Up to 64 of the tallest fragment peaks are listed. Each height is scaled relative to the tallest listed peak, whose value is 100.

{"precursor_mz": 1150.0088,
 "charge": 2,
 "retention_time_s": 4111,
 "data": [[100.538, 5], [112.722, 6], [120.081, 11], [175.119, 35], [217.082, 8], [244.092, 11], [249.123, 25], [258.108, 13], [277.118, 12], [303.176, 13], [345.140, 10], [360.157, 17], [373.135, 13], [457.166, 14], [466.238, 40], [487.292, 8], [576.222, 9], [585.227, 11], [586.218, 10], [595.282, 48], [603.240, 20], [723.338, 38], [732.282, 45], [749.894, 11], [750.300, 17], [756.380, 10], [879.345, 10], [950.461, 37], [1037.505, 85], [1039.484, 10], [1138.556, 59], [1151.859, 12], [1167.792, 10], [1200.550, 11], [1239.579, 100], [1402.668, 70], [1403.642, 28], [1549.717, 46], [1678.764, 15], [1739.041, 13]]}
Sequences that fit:
- EFTDQEFYTTSNLQEYQR (99%)
PTMs: none; Precursor error: -2.0 ppm; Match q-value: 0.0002; Source protein: FI06002p (Rcd7, Q9VW08); Protein's organism: Drosophila melanogaster
Interpreted peaks: imm F = 120.081, y_1 = 175.119, int TD = 217.082, int DQ = 244.092, a_2 = 249.123, int QE = 258.108, b_2 = 277.118, y_2 = 303.176, int TDQ = 345.140, b_3-H2O = 360.157, int DQE = 373.135, y_3 = 466.238, y_4 = 595.282, b_5-H2O = 603.240, y_5 = 723.338, b_6-H2O = 732.282, b_6 = 750.300, b_7-H2O = 879.345, y_7 = 950.461, y_8 = 1037.505, y_9 = 1138.556, y_10 = 1239.579, y_11 = 1402.668, y_12 = 1549.717, y_13 = 1678.764

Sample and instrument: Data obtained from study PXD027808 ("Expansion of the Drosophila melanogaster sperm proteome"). The sample was taken from Drosophila melanogaster. Sample conditions: strain: w1118; material: sperm from seminal vesicles; time: 7 days old; medium: cornmeal medium. Enzyme: trypsin. Acquisition instrument: Q Exactive.